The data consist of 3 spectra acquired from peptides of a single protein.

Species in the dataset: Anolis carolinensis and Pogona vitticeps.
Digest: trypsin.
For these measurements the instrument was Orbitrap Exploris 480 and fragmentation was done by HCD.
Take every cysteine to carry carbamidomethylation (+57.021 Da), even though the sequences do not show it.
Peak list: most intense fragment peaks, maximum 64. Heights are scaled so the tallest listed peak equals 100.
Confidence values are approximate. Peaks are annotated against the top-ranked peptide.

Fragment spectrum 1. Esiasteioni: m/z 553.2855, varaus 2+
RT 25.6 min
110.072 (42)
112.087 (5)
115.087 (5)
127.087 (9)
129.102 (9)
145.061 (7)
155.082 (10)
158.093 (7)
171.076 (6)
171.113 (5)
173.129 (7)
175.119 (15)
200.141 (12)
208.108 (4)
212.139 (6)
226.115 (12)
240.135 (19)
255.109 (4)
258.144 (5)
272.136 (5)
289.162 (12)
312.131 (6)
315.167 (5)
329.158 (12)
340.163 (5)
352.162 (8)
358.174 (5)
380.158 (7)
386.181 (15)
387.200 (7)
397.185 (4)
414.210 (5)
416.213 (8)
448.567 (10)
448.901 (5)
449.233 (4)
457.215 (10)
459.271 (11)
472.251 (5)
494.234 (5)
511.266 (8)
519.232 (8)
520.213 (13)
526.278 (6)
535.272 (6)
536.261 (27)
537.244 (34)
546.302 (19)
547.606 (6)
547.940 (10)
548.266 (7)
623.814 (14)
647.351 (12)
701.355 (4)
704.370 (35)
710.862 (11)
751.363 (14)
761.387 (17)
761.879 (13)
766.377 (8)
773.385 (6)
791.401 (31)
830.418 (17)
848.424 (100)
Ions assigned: 175.119 (y1), 289.162 (y3), 459.271 (y5), 546.302 (y6), 647.351 (y7), 704.370 (y8), 791.401 (y9), 848.424 (y10), 145.061 (b2), 258.144 (b3), 315.167 (b4), 158.093 (y1-NH3), 272.136 (y3-NH3), 773.385 (y9-H2O), 387.200 (y9-H2O^2), 830.418 (y10-H2O), 472.251 (y11-H2O^2), 240.135 (b3-H2O), 171.113 (internal IG), 112.087 (Imm-R-NH3)
What it could be:
1) GSIGSGTSGIGGR 99%

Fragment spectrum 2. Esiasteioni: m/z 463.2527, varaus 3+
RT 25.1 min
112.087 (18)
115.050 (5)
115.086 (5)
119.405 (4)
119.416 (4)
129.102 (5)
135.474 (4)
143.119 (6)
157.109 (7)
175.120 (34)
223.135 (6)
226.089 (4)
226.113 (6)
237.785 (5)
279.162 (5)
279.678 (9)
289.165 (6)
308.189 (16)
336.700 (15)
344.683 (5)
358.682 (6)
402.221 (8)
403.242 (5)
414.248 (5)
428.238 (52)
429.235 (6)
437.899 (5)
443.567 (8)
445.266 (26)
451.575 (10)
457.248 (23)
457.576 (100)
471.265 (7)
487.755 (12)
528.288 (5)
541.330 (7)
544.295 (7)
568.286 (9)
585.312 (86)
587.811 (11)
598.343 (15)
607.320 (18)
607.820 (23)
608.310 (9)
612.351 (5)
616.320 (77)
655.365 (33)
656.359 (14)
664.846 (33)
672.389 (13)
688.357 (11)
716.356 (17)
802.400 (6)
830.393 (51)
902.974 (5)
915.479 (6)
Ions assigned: 175.120 (y1), 445.266 (y4), 223.135 (y4^2), 279.678 (y5^2), 308.189 (y6^2), 672.389 (y7), 336.700 (y7^2), 402.221 (y8^2), 487.755 (y11^2), 544.295 (y12^2), 587.811 (y13^2), 616.320 (y14^2), 414.248 (b4), 471.265 (b5), 528.288 (b6), 585.312 (b7), 716.356 (b8), 358.682 (b8^2), 830.393 (b10), 607.320 (b14^2), 157.109 (y1-H2O), 428.238 (y4-NH3), 541.330 (y5-NH3), 598.343 (y6-NH3), 655.365 (y7-NH3), 568.286 (b7-NH3), 688.357 (a8), 802.400 (a10), 457.248 (precursor-H2O^3), 457.576 (precursor-NH3^3), 115.050 (internal GG), 112.087 (Imm-R-NH3), 607.820 (b14^2 M+1)
What it could be:
1) RGSIGGGMGGIGGRR 99%

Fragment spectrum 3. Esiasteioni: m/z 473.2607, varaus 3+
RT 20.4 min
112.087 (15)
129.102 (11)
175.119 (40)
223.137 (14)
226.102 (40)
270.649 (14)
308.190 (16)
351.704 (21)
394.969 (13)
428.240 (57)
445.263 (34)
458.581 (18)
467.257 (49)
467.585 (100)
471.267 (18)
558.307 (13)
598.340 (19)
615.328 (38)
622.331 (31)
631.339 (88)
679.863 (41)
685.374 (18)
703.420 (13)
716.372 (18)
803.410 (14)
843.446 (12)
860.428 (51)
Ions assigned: 175.119 (y1), 445.263 (y4), 223.137 (y4^2), 308.190 (y6^2), 351.704 (y7^2), 631.339 (y14^2), 471.267 (b5), 558.307 (b6), 615.328 (b7), 716.372 (b8), 803.410 (b9), 860.428 (b10), 622.331 (b14^2), 428.240 (y4-NH3), 598.340 (y6-NH3), 685.374 (y7-NH3), 843.446 (y9-NH3), 270.649 (b6-H2O^2), 467.257 (precursor-H2O^3), 467.585 (precursor-NH3^3), 112.087 (Imm-R-NH3)
What it could be:
1) RGSIGSGTSGIGGRR 99%

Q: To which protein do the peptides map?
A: Filaggrin-2 (FLG2, A0ABM5F4W1, Pogona vitticeps).

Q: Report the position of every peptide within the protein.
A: RGSIGGGMGGIGGRR (179-193), RGSIGSGTSGIGGRR (193-207), GSIGSGTSGIGGR (194-206).

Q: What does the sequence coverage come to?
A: The peptides cover 29 of the 457 residues, i.e. 6%.